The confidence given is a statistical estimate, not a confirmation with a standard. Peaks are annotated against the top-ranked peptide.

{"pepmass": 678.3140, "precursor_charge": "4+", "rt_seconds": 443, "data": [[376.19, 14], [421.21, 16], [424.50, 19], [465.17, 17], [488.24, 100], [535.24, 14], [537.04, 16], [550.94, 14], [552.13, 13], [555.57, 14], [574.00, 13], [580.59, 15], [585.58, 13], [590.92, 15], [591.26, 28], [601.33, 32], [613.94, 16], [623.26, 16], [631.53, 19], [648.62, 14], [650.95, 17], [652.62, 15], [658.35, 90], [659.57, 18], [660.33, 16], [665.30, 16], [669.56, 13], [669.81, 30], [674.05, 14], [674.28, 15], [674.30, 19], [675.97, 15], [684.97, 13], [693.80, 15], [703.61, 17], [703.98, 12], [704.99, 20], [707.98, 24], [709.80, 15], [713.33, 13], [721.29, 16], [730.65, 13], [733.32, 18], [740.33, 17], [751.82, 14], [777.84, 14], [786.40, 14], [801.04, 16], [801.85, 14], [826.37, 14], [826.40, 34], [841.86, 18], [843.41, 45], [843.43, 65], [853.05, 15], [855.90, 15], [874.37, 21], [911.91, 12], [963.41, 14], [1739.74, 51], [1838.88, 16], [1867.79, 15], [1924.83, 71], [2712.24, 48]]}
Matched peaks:
y4 488.24
y5 601.33
y6 658.35
y7 786.40
y8 843.43
b9 874.37
b14^2 777.84
b15^2 841.86
b16 1739.74
b16^3 580.59
b17 1867.79
b17^3 623.26
b18 1924.83
b19^3 684.97
b20^3 703.98
y8-17 826.40
prec-17^4 674.05
prec-17^4 isotope 674.30
Proposed sequence: GPHQGPGQDHEREEQGQGQGLSPER
Confidence: highly likely
Elemental formula: C109H168N40O42 | Theoretical neutral mass: 2709.2240 Da | Mass error: +1.1 ppm | Explained intensity: 43% | Cleavages seen: 9 of 24 | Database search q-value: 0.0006 | Protein match: Protamine-2 (Prm2, P07978) | Protein positions: 12-36 | Measured neutral mass: 2709.227 Da | Residues the ladder does not order: G1-D9, H10-E14, S22-R25

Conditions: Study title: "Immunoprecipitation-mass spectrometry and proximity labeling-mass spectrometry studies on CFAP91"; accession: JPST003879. The sample originates from Mus musculus. Sample conditions: method: nanoLC-MS/MS, timsTOF Pro. The digesting enzyme was trypsin.